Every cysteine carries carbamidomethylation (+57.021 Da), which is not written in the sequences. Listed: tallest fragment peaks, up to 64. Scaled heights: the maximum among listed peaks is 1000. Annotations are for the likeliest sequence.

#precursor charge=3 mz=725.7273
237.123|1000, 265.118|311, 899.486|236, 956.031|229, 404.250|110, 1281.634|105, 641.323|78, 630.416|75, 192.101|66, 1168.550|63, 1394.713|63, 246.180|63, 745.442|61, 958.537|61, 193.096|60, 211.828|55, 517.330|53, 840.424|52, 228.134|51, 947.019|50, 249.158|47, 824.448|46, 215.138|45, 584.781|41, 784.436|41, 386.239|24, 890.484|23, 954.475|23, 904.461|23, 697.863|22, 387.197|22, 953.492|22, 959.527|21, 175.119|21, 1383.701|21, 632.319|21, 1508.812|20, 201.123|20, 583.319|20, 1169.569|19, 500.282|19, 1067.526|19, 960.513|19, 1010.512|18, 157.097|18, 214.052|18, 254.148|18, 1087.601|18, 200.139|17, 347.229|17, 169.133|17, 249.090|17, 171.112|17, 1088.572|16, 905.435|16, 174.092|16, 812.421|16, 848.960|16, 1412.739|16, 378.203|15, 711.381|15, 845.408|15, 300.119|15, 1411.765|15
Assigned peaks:
- 246.180: y2+
- 347.229: y3+
- 404.250: y4+
- 517.330: y5+
- 630.416: y6+
- 745.442: y7+
- 958.537: y10+
- 1087.601: y11+
- 1411.765: y14+
- 784.436: y15++
- 848.960: y16++
- 899.486: y17++
- 956.031: y18++
- 265.118: b2+
- 378.203: b3+
- 960.513: b8+
- 1088.572: b9+
- 386.239: y4-H2O+
- 890.484: y17-H2O++
- 947.019: y18-H2O++
- 237.123: a2+
- 157.097: internal GV
- 171.112: internal LG
- 200.139: internal VQ-CO
- 201.123: internal TV
- 215.138: internal IT
- 228.134: internal VQ
- 387.197: internal TER
- 500.282: internal ITER
- 959.527: y10+ isotope
Peptide call: TYITERPVQEGGVDLLGTVK (high, 99%)
Mass error: +0.8 ppm
Bond coverage: 14 of 19
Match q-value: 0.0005

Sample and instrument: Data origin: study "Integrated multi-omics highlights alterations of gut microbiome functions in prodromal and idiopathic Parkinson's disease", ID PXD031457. Sample details: organism: human gut metagenome; material: feces. Proteins were proteolysed with trypsin. The experiment used Q Exactive HF as its mass spectrometer.